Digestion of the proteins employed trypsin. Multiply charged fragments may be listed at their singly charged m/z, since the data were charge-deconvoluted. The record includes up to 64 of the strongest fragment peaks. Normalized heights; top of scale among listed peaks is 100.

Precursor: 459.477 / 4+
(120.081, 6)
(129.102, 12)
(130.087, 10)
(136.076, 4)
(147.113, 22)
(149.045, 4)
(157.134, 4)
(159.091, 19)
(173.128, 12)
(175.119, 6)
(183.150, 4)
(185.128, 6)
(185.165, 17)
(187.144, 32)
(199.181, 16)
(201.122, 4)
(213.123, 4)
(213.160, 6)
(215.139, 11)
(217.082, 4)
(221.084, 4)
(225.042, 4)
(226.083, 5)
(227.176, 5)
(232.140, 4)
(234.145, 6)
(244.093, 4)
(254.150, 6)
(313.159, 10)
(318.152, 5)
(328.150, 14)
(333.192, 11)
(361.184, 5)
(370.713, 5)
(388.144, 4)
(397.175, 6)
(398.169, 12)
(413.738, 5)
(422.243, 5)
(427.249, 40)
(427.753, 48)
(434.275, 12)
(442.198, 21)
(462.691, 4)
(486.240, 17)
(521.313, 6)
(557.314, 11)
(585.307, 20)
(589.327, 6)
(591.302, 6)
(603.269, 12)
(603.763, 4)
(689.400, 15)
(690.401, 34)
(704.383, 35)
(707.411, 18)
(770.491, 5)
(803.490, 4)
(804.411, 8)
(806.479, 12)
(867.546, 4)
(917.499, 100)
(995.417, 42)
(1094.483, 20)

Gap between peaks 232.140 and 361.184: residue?
The difference is 129.044, which corresponds to glutamate (E), residue mass 129.043.

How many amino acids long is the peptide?
16 residues long.

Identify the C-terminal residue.
Arginine, R.

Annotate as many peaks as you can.
y1 = 175.119, y2 = 232.140, y3 = 361.184, y5^2 = 318.152, y6^2 = 398.169, y7^2 = 462.691, y8 = 995.417, y9 = 1094.483, b2 = 185.128, b3-H2O = 254.150, a2 = 157.134

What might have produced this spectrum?
LASIVEQVAEC[Carbamidomethyl]HHEGR (0.99)

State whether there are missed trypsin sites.
Missed cleavages: none.

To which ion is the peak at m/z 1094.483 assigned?
m/z 1094.483 corresponds to y9, i.e. the last 9 residues (VAECHHEGR), charge 1+.

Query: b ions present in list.
b2.

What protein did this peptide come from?
Delta-1-pyrroline-5-carboxylate synthase (LOC118276214, A0A9R0EQ60, Spodoptera frugiperda), residues 88 to 103; number of other genes with the same peptide: 4.